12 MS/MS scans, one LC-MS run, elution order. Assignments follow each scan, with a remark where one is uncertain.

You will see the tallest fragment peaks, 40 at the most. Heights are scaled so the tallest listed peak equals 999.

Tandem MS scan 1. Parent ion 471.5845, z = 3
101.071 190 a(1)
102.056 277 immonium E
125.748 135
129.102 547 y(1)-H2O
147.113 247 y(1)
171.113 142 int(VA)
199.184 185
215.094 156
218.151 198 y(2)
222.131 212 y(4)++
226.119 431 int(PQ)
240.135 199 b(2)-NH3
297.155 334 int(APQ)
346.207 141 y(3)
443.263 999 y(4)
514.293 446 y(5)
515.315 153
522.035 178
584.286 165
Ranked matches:
  QKVDAEEVAPQAK	90%

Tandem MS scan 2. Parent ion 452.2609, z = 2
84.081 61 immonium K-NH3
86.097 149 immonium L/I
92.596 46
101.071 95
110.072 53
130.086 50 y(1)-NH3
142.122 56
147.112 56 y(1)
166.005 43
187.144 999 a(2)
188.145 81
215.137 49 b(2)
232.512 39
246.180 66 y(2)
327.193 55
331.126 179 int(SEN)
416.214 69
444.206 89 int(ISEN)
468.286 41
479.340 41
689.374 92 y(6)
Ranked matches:
  TISENIVK	90%

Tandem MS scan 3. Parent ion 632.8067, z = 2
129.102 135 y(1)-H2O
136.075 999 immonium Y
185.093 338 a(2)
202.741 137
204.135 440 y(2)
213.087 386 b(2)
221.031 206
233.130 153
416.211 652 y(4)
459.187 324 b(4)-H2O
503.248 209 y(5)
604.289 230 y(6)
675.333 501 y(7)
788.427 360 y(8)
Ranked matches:
  DPYTIATSPDGK	99%

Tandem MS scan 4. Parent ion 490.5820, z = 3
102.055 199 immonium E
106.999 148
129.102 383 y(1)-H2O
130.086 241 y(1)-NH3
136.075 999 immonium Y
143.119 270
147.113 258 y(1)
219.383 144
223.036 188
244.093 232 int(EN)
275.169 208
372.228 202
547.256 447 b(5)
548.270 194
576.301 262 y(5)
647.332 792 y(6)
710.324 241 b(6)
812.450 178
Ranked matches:
  KSEAMYLAENSVK	90%

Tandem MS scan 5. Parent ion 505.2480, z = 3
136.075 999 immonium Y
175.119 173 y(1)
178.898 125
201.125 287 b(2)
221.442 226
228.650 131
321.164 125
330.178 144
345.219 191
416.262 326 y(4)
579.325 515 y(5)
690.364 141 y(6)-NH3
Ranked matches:
  ISENEAYQYAAVR	90%

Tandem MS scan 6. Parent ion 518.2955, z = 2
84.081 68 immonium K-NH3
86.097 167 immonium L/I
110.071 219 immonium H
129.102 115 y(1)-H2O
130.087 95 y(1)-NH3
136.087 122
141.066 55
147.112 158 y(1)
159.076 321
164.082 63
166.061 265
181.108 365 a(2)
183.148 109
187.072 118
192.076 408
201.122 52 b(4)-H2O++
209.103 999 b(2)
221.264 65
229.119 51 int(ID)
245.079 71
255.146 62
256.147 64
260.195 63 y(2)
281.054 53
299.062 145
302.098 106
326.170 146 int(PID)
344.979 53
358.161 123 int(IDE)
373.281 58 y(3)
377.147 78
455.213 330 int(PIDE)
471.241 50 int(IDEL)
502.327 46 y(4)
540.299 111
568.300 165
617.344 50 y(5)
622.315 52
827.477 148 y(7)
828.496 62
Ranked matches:
  AHPIDELLK	99%

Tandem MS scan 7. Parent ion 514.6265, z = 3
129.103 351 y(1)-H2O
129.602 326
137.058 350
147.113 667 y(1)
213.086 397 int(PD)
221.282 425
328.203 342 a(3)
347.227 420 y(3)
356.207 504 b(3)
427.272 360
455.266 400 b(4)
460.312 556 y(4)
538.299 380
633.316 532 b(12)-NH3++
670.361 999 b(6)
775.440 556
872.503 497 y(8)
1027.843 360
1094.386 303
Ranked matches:
  RQAVTNPDTVISIK	90%

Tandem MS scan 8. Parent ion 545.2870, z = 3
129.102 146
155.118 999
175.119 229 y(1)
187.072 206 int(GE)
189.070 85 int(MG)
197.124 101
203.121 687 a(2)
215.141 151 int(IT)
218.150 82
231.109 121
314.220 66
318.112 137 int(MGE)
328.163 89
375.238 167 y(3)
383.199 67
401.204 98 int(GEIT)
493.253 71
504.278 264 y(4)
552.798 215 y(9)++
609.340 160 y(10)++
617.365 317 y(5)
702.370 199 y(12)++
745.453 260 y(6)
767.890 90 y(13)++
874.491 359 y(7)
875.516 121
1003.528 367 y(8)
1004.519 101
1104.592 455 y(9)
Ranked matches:
  VMGEITEEKLETVR	99%

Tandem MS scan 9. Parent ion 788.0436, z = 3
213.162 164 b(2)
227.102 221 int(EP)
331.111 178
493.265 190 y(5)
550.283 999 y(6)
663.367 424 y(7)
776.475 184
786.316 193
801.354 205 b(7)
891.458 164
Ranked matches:
  VLSNEEEPELSDEDLIGSTSAK	60%

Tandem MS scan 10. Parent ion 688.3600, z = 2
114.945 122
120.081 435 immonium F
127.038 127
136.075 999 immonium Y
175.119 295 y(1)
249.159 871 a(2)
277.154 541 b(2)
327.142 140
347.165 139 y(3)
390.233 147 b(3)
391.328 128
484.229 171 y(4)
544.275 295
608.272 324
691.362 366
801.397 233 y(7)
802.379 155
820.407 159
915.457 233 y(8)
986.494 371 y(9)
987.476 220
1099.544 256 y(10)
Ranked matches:
  YLLANGFLHGDR	99%

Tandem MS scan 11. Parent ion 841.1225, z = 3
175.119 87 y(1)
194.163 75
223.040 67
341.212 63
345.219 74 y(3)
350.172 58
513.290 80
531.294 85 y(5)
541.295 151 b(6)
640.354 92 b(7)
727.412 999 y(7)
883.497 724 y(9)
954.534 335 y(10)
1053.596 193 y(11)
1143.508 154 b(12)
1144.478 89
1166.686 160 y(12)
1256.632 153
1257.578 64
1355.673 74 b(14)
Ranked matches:
  AVEAGLVESGDDIVIVAGVPVGEAVR	90%

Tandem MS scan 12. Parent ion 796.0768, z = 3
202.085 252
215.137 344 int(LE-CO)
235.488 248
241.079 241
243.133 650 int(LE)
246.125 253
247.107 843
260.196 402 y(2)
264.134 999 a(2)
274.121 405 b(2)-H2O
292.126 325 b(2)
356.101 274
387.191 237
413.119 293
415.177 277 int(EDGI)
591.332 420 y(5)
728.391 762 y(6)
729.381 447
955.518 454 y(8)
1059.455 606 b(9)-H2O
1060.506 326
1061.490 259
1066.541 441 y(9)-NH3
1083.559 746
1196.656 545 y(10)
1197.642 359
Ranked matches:
  QYLEEDGIELLQNIHTTEIK	90%

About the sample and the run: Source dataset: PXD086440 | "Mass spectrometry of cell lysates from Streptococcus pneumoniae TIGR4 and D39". Species in the dataset: Streptococcus pneumoniae TIGR4 and Streptococcus pneumoniae D39. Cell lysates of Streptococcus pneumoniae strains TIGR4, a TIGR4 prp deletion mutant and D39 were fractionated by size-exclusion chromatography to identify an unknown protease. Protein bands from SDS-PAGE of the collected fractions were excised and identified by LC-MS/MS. Digest: trypsin. Acquisition instrument: Q Exactive HF.